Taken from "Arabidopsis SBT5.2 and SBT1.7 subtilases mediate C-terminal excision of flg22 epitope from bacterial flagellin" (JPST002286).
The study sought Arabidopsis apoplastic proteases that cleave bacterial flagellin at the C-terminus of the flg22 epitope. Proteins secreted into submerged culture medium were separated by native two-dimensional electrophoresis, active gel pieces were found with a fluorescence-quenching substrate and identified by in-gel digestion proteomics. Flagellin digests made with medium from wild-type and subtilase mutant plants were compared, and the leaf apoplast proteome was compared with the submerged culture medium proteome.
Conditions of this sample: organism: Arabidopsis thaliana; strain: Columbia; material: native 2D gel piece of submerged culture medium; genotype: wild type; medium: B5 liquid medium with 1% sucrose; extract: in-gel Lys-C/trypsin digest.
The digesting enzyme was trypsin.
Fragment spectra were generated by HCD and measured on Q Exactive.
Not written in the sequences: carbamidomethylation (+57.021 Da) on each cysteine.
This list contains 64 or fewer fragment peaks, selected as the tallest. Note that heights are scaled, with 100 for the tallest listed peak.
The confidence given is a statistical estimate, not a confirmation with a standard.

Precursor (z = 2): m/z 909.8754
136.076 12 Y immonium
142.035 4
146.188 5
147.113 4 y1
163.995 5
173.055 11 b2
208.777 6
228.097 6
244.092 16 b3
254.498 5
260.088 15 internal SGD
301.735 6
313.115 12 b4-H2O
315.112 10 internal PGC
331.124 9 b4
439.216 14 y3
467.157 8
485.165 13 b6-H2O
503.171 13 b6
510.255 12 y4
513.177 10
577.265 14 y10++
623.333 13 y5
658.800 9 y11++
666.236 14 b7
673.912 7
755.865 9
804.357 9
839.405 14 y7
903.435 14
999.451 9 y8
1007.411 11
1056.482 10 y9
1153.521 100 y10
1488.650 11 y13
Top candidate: DGASGDYPGCTDLAYEK
Confidence in the match: confident
Molecular formula: C76H111N19O31S | Calculated mass: 1817.7414 Da | Precursor error: -2.8 ppm | Order taken from the database: D1-G2, G5-D6, T11-D12, Y15-E16